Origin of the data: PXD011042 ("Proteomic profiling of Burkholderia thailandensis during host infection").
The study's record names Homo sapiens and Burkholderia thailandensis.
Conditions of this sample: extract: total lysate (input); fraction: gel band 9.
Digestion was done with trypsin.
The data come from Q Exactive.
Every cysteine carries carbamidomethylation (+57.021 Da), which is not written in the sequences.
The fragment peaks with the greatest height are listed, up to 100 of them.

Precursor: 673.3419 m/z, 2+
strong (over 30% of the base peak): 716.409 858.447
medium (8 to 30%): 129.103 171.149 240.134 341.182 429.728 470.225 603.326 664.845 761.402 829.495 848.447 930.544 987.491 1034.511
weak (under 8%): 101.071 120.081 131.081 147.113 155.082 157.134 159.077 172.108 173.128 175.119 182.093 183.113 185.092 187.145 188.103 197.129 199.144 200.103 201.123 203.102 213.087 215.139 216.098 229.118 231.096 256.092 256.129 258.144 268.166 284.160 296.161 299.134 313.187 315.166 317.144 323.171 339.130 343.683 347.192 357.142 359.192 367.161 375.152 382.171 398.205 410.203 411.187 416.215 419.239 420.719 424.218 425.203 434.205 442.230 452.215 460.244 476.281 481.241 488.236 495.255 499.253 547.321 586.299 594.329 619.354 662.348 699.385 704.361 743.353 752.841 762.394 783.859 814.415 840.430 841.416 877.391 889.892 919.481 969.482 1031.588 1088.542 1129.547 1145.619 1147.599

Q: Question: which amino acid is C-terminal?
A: R, that is, arginine.

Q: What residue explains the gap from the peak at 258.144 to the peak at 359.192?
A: Peak-to-peak difference 101.048; matches threonine (T), residue mass 101.048.

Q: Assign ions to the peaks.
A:
- 175.12: y1 +R
- 419.24: y3 +PF
- 603.33: y5 +PS
- 761.40: y7 +GT
- 858.45: y8 +P
- 429.73: y8(2+)
- 987.49: y9 +E
- 1088.54: y10 +T
- 258.14: b3 +GSL
- 359.19: b4 +T
- 488.24: b5 +E
- 743.35: b8 +PGT
- 586.30: y5-NH3
- 343.68: y6-H2O(2+)
- 840.43: y8-H2O
- 841.42: y8-NH3
- 420.72: y8-H2O(2+)
- 969.48: y9-H2O
- 240.13: b3-H2O
- 341.18: b4-H2O
- 470.23: b5-H2O
- 460.24: a5
- 131.08: GT-CO internal
- 155.08: PG internal
- 159.08: GT internal
- 173.13: SL-CO internal
- 183.11: SL-H2O internal
- 185.09: PS internal
- 187.15: LT-CO internal
- 197.13: LT-H2O internal
- 201.12: SL internal
- 203.10: TE-CO internal
- 213.09: TE-H2O internal
- 215.14: LT internal
- 231.10: TE internal
- 256.13: PGT internal
- 120.08: F immonium

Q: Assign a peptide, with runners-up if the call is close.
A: GSLTEPGTPSPFR (near certain)

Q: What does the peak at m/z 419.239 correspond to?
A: The peak at m/z 419.239 is the ion y3, which here means the last 3 residues (PFR), charge 1+.

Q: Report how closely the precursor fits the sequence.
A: The mass error is +1.4 ppm, as the calculated m/z is 673.3410.

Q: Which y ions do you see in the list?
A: y1, y3, y5, y7, y8, y9 and y10.